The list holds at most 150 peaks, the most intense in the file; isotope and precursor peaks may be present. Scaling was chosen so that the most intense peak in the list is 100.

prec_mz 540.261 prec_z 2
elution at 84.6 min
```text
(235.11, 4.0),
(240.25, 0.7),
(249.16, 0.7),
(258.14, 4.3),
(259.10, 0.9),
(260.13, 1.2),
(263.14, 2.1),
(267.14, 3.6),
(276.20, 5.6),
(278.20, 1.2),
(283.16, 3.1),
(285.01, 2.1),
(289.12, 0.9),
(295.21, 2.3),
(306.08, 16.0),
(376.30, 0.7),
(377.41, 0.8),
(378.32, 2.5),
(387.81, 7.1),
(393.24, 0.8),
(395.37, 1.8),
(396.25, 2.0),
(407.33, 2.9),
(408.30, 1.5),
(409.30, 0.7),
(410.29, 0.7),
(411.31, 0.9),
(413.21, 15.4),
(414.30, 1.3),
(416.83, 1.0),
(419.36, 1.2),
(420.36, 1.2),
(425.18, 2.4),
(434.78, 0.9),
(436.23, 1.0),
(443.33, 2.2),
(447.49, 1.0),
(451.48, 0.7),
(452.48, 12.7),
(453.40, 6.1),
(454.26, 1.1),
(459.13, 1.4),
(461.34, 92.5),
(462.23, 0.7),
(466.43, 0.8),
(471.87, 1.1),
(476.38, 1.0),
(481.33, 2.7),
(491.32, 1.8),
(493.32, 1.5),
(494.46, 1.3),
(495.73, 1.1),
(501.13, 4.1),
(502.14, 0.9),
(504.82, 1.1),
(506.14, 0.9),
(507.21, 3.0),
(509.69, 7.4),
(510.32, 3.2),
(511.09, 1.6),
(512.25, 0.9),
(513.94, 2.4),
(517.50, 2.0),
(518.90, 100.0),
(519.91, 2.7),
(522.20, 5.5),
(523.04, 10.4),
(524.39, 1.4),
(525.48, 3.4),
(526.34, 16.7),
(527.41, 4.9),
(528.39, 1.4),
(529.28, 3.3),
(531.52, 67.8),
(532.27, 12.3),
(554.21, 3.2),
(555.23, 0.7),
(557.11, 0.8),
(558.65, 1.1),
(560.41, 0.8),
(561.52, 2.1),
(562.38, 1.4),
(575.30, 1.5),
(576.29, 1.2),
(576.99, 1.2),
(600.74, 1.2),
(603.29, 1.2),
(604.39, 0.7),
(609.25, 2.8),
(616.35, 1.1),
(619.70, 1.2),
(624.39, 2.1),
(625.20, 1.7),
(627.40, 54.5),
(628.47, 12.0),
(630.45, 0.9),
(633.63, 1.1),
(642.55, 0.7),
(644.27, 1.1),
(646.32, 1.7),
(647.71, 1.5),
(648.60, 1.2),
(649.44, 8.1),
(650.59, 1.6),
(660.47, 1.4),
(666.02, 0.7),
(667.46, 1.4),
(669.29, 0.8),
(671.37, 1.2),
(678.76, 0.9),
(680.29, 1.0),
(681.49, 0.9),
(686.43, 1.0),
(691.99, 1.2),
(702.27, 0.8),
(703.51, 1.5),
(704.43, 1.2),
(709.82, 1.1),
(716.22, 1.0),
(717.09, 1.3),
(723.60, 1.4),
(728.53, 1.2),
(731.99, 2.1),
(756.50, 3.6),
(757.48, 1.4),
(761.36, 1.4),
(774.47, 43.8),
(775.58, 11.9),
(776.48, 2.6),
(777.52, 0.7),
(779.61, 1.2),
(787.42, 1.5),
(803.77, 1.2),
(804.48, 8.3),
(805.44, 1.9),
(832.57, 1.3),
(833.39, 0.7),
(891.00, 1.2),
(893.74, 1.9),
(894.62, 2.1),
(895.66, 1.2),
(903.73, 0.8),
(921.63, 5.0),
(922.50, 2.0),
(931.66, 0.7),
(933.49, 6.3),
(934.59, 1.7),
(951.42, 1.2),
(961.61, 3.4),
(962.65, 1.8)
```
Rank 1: [Carbamyl]-DFFTLHEK
Certainty: 0.80
Runners-up: -
Assignments: 258.14 (y2-H2O), 276.20 (y2), 306.08 (b2), 387.81 (y6++), 396.25 (y3-NH3), 413.21 (y3), 414.30 (y3 13C), 425.18 (a3), 452.48 (y7-H2O++), 461.34 (y7++), 526.34 (y4), 527.41 (y4 13C), 531.52 (prec-H2O++), 554.21 (b4), 555.23 (b4 13C), 627.40 (y5), 628.47 (y5 13C), 649.44 (b5-H2O), 650.59 (b5-H2O 13C), 756.50 (y6-H2O), 757.48 (y6-H2O 13C), 774.47 (y6), 775.58 (y6 13C), 804.48 (b6), 805.44 (b6 13C), 921.63 (y7), 922.50 (y7 13C), 933.49 (b7), 934.59 (b7 13C)

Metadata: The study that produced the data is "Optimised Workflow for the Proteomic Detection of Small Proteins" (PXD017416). The sample material stems from Bacillus subtilis subsp. subtilis str. 168. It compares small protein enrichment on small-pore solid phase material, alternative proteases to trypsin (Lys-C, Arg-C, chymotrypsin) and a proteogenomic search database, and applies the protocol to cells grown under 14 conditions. Sample details: strain: 168 trp+; material: cells; extract: Lys-C digest; method: LTQ Orbitrap Elite, CID. The peptides result from digestion with trypsin. Fragmentation type: CID. Low-resolution MS/MS; allow 0.5 m/z on fragment masses.